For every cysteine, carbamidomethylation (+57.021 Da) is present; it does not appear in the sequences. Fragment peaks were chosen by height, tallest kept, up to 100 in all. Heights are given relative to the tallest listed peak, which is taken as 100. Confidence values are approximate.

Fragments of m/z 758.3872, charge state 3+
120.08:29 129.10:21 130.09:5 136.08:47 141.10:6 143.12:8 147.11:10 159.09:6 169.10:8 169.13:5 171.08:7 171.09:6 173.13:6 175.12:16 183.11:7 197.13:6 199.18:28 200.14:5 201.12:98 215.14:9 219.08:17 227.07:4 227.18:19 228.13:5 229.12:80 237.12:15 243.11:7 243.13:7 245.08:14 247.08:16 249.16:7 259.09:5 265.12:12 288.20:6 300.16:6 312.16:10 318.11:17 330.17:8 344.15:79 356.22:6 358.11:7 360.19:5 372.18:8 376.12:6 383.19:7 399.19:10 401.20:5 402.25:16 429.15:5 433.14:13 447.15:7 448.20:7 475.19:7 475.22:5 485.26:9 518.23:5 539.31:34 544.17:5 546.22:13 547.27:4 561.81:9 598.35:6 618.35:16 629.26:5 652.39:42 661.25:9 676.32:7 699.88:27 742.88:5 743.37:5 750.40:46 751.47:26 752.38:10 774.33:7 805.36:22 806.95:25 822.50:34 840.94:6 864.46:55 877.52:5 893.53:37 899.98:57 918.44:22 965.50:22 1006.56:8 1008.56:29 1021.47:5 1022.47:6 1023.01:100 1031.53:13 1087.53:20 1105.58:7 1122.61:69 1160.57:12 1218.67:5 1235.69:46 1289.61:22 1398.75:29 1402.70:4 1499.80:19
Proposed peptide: VEDMADLTYLNDAAVLHNLR, almost certain, 99%
Modified residues: none
Calculated monoisotopic mass: 2272.1158 Da
Precursor mass error: +10.5 ppm
Bond coverage: 18 of 19
Residues the ladder does not order: A14-V15
Assignments:
mz,ion
175.12,y1
288.20,y2
402.25,y3
539.31,y4
652.39,y5
822.50,y7
893.53,y8
1008.56,y9
1122.61,y10
561.81,y10++
1235.69,y11
618.35,y11++
1398.75,y12
699.88,y12++
1499.80,y13
750.40,y13++
806.95,y14++
864.46,y15++
899.98,y16++
965.50,y17++
1023.01,y18++
1087.53,y19++
229.12,b2
344.15,b3
475.19,b4
546.22,b5
661.25,b6
774.33,b7
1105.58,y10-NH3
1218.67,y11-NH3
201.12,a2
518.23,a5
752.38,prec-H2O+++
197.13,internal LT-H2O
200.14,internal LN-CO
215.14,internal LT
219.08,internal DM-CO
227.07,internal ED-H2O
228.13,internal LN
237.12,internal TY-CO
245.08,internal ED
247.08,internal DM
265.12,internal TY
300.16,internal ADL
312.16,internal DLT-H2O
318.11,internal DMA
330.17,internal DLT
358.11,internal EDM-H2O
376.12,internal EDM
401.20,internal ADLT
433.14,internal DMAD
447.15,internal EDMA
136.08,Imm-Y
Probable co-eluting peptide: ILEELIEEVDADK, 2+, precursor 758.40. Ions: y1 147.11, b2 227.18, b3 356.22, y4 448.20, b4 485.26, y5 547.27, b5 598.35, y6 676.32, y7 805.36, y8 918.44, y9 1031.53, y10 1160.57, y11 1289.61, y12 1402.70

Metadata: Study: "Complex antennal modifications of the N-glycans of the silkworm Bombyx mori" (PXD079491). Taxonomy: Bombyx mori. Conditions of this sample: extract: HILIC glycopeptide enrichment, trypsin in-solution digest. Enzyme used for proteolysis: trypsin. Instrument and fragmentation method: Q Exactive HF, HCD.